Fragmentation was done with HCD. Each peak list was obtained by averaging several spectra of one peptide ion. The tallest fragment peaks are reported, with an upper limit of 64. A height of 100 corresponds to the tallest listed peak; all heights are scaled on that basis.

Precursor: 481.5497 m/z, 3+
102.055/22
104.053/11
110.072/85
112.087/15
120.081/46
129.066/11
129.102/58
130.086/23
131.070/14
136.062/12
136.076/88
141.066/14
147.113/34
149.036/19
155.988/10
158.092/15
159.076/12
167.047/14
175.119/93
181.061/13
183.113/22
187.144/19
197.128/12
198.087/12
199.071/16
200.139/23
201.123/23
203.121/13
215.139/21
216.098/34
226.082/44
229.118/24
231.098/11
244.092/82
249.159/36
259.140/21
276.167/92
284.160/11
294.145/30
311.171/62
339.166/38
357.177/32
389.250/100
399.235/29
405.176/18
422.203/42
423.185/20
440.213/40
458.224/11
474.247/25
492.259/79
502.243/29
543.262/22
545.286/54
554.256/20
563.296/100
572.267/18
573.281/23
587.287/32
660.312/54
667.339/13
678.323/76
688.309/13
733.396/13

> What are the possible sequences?
ENITNLDAC[+79.9663]ITR (prob. 99%)

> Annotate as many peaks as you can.
y1 175.119, y2 276.167, y3 389.250, b2 244.092, b3 357.177, b4 458.224, b5 572.267, y1-NH3 158.092, y2-NH3 259.140, b2-H2O 226.082, b3-H2O 339.166, b4-H2O 440.213, b5-H2O 554.256, b6-H2O 667.339, a1 102.055, a2 216.098, immonium R-NH3 112.087

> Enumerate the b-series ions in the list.
b2, b3, b4 and b5.